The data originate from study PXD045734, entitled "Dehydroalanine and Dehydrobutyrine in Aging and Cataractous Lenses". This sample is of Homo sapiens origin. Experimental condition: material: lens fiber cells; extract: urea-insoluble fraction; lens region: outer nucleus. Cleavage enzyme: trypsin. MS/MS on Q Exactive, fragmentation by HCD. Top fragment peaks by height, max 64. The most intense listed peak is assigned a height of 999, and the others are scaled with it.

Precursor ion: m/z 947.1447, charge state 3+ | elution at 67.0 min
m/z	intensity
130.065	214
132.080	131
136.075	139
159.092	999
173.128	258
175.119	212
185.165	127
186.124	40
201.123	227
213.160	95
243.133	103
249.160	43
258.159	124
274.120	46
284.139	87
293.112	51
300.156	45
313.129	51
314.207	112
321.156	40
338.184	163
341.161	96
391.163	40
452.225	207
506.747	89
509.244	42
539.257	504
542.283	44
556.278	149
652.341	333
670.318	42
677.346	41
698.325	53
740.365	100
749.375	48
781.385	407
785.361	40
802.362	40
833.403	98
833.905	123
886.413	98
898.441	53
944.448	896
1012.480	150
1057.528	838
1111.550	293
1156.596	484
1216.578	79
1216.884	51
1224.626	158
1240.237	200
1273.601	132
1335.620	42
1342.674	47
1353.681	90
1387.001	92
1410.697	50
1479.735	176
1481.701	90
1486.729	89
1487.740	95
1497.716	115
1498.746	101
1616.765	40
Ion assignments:
y1 +R 175.119
y2 +Y 338.184
y3 +N 452.225
y4 +S 539.257
y5 +L 652.341
y6 +E 781.385
y7 +Y 944.448
y8 +L 1057.528
y9 +V 1156.596
y10 +W 1342.674
y12 +GS 1486.729
b3 +FNE 391.163
b5 +IH(+57.02) 698.325
b6 +S 785.361
b7 +L 898.441
b8 +N 1012.480
b8²⁺ 506.747
b9 +V 1111.550
b9²⁺ 556.278
b10 +L 1224.626
b11 +E 1353.681
b11²⁺ 677.346
b12 +G 1410.697
b13 +S 1497.716
b13²⁺ 749.375
y2-NH3 321.156
b13-H2O 1479.735
b13-H2O²⁺ 740.365
b14-H2O²⁺ 833.403
b14-NH3²⁺ 833.905
int SL-CO 173.128
int VL-CO 185.165
int SL 201.123
int VL 213.160
int EI 243.133
int SW 274.120
int YE 293.112
int LEG 300.156
int H(+57.02)SLN 509.244
imm Y 136.075
imm W 159.092
y12 isotope 1487.740
Hits: {"FNEIH(+57.02)SLNVLEGSWVLYELSNYR": "low, 60%", "FNE(+57.02)IHSLNVLEGSWVLYELSNYR": "very low, 5%"}
Observed mass: 2838.412 Da